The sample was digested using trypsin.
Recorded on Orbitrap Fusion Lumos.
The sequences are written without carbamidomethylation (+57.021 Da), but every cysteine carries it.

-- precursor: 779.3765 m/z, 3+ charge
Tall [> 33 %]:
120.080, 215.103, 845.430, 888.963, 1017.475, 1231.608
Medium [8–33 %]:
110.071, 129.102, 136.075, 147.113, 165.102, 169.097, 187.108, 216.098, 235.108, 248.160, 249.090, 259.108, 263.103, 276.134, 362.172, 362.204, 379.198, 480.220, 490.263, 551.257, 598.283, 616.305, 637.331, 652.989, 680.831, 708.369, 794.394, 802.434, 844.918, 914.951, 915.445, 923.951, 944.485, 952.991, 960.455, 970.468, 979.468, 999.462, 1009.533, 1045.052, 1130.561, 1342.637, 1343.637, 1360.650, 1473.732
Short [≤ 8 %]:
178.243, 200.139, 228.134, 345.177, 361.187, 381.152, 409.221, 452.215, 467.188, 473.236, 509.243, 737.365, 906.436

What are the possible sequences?
1. VDFQGTTNLETIGDHAFQNTK | 0.99

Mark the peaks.
147.113 [y1], 248.160 [y2], 362.204 [y3], 490.263 [y4], 637.331 [y5], 708.369 [y6], 845.430 [y7], 960.455 [y8], 1017.475 [y9], 509.243 [y9^2], 1130.561 [y10], 1231.608 [y11], 616.305 [y11^2], 1360.650 [y12], 680.831 [y12^2], 1473.732 [y13], 737.365 [y13^2], 794.394 [y14^2], 844.918 [y15^2], 215.103 [b2], 362.172 [b3], 129.102 [y1-H2O], 345.177 [y3-NH3], 473.236 [y4-NH3], 999.462 [y9-H2O], 1342.637 [y12-H2O], 914.951 [y17-H2O^2], 915.445 [y17-NH3^2], 187.108 [a2], 200.139 [internal NL-CO], 216.098 [internal TN], 228.134 [internal NL], 235.108 [internal DF-CO], 263.103 [internal DF], 276.134 [internal FQ], 381.152 [internal GDHA], 110.071 [immonium H], 120.080 [immonium F], 1343.637 [y12-H2O M+1]

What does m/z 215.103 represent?
The ion b2 gives the peak at m/z 215.103; it corresponds to the first 2 residues (VD), charge 1+.